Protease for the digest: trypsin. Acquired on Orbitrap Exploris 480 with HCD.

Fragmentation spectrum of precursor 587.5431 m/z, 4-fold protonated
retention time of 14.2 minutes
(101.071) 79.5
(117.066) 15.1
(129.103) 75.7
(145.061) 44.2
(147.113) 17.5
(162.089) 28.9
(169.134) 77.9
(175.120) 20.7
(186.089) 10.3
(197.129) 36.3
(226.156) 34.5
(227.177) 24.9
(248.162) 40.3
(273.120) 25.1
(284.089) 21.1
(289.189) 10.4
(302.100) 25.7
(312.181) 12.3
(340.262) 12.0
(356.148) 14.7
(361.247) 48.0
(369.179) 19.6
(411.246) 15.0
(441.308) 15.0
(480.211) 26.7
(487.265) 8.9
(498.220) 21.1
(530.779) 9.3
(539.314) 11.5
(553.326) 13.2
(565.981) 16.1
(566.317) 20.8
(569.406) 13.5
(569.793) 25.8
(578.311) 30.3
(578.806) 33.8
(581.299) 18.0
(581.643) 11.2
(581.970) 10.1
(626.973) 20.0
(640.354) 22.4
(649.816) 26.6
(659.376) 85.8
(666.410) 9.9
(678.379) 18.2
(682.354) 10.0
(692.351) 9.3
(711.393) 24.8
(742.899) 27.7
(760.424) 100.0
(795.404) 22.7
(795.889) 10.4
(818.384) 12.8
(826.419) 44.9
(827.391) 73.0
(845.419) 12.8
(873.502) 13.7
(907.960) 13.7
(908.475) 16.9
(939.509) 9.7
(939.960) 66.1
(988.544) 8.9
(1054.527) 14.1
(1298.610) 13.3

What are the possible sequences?
SGQPVPKPEEPM[+15.9949]DLDATQVHR [very strong]

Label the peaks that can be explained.
imm Q 101.071
a2 117.066
b2 145.061
y1 175.120
b3 273.120
y2 312.181
int. PEE 356.148
y3 411.246
y4 539.314
int. PKPEE 581.299
y16+++ 626.973
y5 640.354
y11++ 649.816
y18+++ 692.351
y6 711.393
y14-H2O++ 818.384
y7 826.419
y14++ 827.391
y16-CH4SO++ 907.960
y8 939.509
y16++ 939.960
y9 1054.527
y11 1298.610

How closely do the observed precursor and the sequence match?
Using the theoretical m/z of 587.5391, one obtains an error of +6.8 ppm.

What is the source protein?
non-specific serine/threonine protein kinase (DEACI_0839, A0A8S0WHJ5), residues 270 to 290.